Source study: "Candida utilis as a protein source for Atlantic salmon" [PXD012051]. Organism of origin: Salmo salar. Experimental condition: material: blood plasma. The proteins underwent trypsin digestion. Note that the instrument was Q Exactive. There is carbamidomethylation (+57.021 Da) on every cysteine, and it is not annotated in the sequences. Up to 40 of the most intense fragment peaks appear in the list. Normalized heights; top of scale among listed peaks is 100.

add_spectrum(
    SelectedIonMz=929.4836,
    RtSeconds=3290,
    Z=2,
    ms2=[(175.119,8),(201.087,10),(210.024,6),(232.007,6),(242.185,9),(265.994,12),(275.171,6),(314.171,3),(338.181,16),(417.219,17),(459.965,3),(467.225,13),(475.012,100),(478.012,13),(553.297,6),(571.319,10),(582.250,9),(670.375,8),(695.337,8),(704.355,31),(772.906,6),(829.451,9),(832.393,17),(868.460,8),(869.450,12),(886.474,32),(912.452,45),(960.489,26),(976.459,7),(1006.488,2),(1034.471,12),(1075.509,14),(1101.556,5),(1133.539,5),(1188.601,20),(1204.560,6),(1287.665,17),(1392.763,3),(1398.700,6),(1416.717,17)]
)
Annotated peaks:
175.119 y1+
201.087 b2+
314.171 b3+
338.181 y2+
467.225 y3+
553.297 b5-H2O+
582.250 y4+
670.375 b6+
695.337 y5+
772.906 y12++
829.451 y13++
832.393 y6+
960.489 y7+
1075.509 y8+
1188.601 y9+
1287.665 y10+
1398.700 y11-H2O+
1416.717 y11+
Candidates, best first:
1) AELKEVLDKHIDEYR, 0.90
Theoretical neutral mass: 1856.9632 Da
Mass error: -5.7 ppm
Matched intensity: 37%
Protein match: Apolipoprotein A-I (APOA1, B5XBH3)
Location: 122-136
Residues whose order the peaks leave open: A1-E2